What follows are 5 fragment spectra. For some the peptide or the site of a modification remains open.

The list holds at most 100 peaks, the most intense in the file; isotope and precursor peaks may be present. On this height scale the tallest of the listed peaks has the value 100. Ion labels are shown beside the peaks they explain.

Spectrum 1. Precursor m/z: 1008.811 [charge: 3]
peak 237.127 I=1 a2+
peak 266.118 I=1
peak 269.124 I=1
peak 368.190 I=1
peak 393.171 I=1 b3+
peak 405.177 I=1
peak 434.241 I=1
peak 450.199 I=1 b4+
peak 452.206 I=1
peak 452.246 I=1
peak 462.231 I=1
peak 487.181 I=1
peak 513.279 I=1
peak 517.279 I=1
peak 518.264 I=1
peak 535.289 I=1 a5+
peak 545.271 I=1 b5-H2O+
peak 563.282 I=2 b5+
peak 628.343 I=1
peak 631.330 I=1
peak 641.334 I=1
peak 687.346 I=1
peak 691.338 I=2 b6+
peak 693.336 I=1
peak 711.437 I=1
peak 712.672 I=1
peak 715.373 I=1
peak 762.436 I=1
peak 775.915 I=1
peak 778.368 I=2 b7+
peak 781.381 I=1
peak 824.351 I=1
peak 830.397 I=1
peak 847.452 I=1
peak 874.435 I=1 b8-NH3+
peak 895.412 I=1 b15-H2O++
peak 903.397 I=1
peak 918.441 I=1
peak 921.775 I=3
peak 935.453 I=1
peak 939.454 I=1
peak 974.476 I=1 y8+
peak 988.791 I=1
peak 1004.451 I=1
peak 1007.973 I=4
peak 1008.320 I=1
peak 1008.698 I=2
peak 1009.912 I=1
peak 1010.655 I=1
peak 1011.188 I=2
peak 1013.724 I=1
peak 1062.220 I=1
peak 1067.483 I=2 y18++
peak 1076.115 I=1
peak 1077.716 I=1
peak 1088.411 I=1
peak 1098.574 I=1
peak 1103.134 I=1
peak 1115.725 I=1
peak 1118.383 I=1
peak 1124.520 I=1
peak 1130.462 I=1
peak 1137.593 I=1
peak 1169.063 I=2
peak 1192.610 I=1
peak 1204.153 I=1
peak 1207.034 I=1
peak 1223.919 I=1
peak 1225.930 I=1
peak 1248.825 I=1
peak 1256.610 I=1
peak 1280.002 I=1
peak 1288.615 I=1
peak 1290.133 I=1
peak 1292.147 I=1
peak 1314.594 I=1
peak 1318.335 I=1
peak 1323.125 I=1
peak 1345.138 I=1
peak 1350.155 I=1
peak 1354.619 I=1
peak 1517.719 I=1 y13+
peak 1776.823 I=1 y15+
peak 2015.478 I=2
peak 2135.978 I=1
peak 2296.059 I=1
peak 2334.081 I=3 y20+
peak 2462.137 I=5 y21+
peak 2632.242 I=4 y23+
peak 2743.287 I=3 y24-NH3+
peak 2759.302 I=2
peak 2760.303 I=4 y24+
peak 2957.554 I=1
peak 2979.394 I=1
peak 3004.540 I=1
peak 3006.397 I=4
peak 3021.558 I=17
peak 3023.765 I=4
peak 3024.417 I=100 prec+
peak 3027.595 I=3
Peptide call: TYQGLQSLEEVC(cam)VYHSGVPIFHEGM(ox)K - high, 90%
Modifications: carbamidomethylation on C12 and oxidation on M25; Chemical formula: C134H202N34O42S2; Source protein: Cysteine and histidine-rich domain-containing protein 1 (Chordc1, Q9D1P4)

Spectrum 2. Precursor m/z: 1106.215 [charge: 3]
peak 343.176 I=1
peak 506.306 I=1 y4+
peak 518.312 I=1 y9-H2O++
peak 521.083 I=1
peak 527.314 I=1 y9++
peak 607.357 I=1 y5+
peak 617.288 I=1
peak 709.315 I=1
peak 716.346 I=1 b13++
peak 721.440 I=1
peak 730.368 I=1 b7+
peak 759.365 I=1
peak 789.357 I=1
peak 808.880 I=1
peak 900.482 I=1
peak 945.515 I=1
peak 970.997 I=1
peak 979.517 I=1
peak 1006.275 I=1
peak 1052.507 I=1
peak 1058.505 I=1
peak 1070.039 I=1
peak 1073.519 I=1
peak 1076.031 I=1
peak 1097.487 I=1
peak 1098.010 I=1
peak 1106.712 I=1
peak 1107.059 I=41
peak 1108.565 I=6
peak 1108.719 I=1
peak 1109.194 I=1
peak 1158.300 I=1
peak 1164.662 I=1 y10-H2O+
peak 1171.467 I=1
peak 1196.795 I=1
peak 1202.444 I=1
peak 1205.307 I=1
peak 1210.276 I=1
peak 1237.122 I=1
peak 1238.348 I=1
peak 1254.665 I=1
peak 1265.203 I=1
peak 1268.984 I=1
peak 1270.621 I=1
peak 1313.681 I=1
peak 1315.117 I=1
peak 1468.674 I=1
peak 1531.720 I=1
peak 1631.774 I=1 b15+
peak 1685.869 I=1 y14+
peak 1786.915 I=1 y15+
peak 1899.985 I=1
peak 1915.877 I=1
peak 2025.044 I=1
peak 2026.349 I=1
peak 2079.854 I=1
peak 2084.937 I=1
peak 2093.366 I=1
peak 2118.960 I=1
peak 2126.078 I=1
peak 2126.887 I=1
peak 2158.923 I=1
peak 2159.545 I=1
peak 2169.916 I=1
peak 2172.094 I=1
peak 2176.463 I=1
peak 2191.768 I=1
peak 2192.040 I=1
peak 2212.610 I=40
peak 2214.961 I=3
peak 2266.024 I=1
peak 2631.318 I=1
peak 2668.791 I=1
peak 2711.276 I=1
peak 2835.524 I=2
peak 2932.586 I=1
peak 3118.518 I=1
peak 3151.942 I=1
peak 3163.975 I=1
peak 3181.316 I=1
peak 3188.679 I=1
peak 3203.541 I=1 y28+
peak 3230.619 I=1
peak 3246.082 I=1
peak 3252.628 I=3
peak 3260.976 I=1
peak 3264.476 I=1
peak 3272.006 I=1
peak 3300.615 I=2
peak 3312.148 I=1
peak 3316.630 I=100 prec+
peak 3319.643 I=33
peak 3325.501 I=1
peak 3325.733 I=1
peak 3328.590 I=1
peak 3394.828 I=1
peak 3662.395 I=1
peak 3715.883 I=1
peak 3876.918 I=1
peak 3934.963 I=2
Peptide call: LSQTSNVDKEEEAVTIEM(ox)NEPVHLTFALR - low, 60%

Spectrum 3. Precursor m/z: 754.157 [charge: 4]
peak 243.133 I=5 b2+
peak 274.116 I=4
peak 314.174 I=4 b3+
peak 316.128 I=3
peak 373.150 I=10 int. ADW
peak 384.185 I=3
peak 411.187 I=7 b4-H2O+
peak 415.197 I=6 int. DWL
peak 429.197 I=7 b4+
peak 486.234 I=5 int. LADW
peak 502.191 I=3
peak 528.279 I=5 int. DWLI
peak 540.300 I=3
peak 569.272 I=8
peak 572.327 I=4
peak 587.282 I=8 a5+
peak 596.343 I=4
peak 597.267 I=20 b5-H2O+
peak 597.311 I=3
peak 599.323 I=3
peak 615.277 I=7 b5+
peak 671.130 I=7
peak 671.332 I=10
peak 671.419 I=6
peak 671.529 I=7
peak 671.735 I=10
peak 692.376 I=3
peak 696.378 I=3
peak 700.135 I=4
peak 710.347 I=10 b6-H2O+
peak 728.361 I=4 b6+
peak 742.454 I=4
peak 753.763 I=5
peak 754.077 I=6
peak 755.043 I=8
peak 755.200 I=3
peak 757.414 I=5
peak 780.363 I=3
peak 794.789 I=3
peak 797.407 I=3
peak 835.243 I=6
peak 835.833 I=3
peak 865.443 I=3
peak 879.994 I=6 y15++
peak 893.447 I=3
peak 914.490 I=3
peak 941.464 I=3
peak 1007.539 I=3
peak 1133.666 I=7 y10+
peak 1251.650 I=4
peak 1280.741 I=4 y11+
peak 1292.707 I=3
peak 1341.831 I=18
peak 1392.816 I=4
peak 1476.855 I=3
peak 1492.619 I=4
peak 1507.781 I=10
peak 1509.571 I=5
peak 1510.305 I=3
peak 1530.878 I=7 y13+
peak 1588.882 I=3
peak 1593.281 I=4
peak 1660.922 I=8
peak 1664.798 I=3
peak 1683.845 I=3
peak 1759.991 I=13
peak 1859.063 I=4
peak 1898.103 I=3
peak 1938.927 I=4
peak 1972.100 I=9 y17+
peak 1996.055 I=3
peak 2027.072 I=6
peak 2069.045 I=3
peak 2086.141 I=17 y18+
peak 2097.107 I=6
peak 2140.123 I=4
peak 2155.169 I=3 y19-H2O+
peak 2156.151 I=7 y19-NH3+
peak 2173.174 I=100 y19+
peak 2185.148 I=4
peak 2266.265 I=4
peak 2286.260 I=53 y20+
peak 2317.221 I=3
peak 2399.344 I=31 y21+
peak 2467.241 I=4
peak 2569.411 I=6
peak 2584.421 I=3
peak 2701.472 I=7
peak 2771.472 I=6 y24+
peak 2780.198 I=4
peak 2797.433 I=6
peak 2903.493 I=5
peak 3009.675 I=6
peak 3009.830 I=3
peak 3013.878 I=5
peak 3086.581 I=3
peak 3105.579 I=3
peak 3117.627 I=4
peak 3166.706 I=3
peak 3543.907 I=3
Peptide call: ELADWLISNNVVEHIFGPNLHIEIIK - high, 90%
Modifications: none; Chemical formula: C140H217N35O39; Source protein: Ubiquitin carboxyl-terminal hydrolase 34 (Usp34, Q6ZQ93)

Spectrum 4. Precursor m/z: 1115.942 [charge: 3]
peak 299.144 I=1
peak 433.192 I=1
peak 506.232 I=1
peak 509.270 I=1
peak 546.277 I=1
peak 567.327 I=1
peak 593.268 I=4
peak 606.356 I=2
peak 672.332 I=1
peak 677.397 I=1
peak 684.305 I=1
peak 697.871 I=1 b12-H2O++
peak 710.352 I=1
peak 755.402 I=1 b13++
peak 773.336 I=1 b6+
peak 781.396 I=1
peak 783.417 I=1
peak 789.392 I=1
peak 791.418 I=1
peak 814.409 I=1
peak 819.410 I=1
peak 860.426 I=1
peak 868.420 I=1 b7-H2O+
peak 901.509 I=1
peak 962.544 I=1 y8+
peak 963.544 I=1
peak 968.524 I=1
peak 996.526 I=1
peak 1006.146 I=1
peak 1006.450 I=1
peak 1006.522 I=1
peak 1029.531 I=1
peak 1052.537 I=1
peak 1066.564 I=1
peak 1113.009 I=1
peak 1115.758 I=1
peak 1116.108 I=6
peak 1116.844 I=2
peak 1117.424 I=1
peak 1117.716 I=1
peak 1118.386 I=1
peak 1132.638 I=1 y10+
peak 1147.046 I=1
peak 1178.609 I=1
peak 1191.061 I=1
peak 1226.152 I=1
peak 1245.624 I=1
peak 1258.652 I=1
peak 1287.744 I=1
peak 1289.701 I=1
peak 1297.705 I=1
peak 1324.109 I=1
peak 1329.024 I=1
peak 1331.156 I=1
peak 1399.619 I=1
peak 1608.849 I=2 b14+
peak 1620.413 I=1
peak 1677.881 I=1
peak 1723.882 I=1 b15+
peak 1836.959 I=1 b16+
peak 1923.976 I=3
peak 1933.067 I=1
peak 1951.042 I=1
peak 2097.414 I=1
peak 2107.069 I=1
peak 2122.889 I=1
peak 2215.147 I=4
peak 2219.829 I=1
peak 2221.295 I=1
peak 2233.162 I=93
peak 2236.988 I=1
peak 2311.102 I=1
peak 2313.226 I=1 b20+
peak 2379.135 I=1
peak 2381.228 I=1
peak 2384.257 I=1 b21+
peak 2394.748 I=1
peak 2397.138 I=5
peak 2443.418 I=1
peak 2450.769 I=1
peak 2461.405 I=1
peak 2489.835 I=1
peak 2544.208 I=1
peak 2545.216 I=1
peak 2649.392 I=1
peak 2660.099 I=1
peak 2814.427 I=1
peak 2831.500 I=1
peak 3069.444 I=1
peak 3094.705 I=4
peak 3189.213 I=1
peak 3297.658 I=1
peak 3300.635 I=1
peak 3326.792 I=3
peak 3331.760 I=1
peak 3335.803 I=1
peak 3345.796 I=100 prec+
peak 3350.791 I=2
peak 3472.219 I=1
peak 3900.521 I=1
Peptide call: YSPHC(cam)KLLIVSNPVDILTYVAWKISGFPK - low, 60%

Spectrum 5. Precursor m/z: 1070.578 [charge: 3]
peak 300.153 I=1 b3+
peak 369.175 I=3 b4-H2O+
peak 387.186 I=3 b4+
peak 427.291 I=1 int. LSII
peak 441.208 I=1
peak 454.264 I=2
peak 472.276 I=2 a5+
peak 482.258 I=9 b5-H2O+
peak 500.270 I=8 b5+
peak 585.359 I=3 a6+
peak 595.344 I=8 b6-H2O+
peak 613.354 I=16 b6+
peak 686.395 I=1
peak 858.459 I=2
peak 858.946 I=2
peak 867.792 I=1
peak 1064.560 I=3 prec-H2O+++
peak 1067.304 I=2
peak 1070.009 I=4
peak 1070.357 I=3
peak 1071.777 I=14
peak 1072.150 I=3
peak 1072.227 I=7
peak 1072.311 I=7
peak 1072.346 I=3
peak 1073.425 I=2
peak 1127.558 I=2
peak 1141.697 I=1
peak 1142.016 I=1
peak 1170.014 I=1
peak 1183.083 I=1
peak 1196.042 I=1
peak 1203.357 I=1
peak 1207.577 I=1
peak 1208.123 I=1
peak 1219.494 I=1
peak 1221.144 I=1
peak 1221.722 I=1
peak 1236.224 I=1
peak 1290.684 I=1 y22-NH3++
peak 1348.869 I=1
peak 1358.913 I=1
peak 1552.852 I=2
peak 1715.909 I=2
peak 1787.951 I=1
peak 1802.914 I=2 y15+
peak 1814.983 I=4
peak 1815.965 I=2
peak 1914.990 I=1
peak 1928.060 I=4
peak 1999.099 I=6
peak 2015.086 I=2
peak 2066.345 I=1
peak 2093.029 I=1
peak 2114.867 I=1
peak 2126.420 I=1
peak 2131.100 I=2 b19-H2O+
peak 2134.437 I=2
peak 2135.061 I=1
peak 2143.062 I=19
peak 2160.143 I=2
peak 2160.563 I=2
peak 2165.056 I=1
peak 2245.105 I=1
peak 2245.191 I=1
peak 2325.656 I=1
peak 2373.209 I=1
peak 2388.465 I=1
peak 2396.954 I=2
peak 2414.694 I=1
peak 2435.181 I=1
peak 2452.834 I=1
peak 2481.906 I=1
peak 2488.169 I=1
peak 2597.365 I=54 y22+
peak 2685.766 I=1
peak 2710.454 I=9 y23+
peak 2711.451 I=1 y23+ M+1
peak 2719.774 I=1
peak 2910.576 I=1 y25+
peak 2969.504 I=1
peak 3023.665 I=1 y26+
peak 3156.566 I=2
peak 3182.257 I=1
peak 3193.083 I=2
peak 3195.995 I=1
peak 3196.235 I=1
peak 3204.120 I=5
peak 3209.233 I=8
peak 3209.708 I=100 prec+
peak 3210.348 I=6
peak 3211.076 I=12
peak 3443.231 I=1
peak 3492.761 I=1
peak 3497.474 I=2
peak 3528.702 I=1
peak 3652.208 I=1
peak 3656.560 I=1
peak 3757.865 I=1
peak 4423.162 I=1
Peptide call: GELSIIPQEITLLSPC(cam)LHM(ox)LPHLHFGLK - high, 90%
Modifications: carbamidomethylation on C16 and oxidation on M19; Chemical formula: C147H237N37O39S2; Source protein: Lysine--tRNA ligase (Kars1, Q99MN1)

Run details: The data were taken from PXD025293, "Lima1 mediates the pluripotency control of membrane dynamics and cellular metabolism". The sample derives from Mus musculus. The digesting enzyme was trypsin. Data were collected on timsTOF Pro. Multiply charged fragments may be listed at their singly charged m/z, since the data were charge-deconvoluted.